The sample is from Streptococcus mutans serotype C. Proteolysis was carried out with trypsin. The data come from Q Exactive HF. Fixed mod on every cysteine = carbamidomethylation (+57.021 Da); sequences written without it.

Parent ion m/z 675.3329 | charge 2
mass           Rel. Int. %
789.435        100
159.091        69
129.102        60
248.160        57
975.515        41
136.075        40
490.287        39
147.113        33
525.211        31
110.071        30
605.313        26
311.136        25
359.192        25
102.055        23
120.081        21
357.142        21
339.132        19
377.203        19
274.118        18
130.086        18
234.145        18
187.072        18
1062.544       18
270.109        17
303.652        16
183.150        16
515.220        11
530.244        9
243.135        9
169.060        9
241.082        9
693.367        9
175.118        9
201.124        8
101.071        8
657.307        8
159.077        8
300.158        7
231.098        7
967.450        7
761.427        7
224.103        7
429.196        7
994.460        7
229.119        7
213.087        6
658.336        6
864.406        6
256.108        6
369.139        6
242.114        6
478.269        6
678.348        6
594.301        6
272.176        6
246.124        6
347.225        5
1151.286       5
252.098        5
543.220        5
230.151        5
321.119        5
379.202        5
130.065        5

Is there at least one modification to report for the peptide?
No reportable modification.

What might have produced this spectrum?
EGTSWIADIETK
Posterior probability: 0.99

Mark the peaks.
789.435 (y7+); 159.091 (Imm-W); 129.102 (y1-H2O+); 248.160 (y2+); 975.515 (y8+); 490.287 (y4+); 147.113 (y1+); 605.313 (y5+); 359.192 (y3-H2O+); 102.055 (a1+); 357.142 (b4-H2O+); 377.203 (y3+); 274.118 (int SW); 130.086 (y1-NH3+); 187.072 (b2+); 1062.544 (y9+); 270.109 (b3-H2O+); 243.135 (int IE); 169.060 (b2-H2O+); 201.124 (int DI-CO); 159.077 (a2+); 231.098 (int ET); 429.196 (int ADIE); 229.119 (int DI); 213.087 (int ET-H2O); 658.336 (y6-H2O+); 256.108 (int SW-H2O); 246.124 (int SW-CO); 543.220 (b5-H2O+); 230.151 (y2-H2O+)

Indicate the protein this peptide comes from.
DNA mismatch repair protein MutS (mutS, Q8DRW8), residues 429 to 440.

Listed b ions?
b2.

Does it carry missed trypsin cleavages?
It has none.

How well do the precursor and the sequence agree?
We calculate m/z 675.3328, so the error is +0.1 ppm.